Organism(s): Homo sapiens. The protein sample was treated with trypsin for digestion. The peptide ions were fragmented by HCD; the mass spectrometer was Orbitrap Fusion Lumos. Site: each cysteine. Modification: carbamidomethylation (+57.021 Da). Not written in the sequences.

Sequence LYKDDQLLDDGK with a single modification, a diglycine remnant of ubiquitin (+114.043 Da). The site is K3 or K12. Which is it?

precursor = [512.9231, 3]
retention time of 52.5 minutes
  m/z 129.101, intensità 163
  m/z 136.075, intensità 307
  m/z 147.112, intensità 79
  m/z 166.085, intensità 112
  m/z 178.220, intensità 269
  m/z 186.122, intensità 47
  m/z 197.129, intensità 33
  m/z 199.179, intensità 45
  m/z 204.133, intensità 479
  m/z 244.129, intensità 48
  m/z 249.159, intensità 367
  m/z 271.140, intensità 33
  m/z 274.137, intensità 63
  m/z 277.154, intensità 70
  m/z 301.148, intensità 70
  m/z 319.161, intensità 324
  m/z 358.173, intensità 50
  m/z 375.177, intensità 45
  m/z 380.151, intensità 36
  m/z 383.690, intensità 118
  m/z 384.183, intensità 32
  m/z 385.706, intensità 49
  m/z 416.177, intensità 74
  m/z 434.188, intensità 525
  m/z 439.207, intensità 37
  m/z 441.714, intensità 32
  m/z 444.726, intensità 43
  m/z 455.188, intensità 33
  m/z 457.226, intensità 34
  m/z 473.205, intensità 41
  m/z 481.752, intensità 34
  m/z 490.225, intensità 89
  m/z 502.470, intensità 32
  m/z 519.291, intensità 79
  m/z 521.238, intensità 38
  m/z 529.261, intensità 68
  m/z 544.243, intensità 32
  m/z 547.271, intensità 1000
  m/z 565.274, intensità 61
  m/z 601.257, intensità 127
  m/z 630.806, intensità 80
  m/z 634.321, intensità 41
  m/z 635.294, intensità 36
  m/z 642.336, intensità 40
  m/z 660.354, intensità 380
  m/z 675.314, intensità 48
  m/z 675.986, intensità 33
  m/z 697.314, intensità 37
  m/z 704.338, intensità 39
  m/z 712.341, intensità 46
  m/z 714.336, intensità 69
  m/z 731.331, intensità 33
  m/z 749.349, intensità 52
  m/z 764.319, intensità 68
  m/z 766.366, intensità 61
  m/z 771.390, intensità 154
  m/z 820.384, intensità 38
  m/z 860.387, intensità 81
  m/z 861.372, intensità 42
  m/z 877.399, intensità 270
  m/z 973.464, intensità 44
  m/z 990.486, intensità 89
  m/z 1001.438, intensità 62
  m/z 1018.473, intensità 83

A fit to y2 at 204.133, y4 at 434.188 and y5 at 547.271 is obtained with K3 and not with K12. The site is K3: LYK[GG]DDQLLDDGK.

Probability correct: 99%
Identified fragments: y1 = 147.112, y2 = 204.133, y3 = 319.161, y4 = 434.188, y5 = 547.271, y5^2 = 274.137, y6 = 660.354, y9 = 1018.473, y10^2 = 630.806, y11^2 = 712.341, b2 = 277.154, b3 = 519.291, b4 = 634.321, b5 = 749.349, b5^2 = 375.177, b6 = 877.399, b6^2 = 439.207, b7 = 990.486, y1-H2O = 129.101, y2-H2O = 186.122, y3-H2O = 301.148, y4-H2O = 416.177, y5-H2O = 529.261, y6-H2O = 642.336, y7-NH3 = 771.390, y7-H2O^2 = 385.706, y9-NH3 = 1001.438, b5-H2O = 731.331, b6-NH3 = 860.387, b7-NH3 = 973.464, a2 = 249.159, internal K[GG]D = 358.173, internal LLDD = 457.226, internal YK[GG]D = 521.238, internal K[GG]DDQ = 601.257, immonium Y = 136.075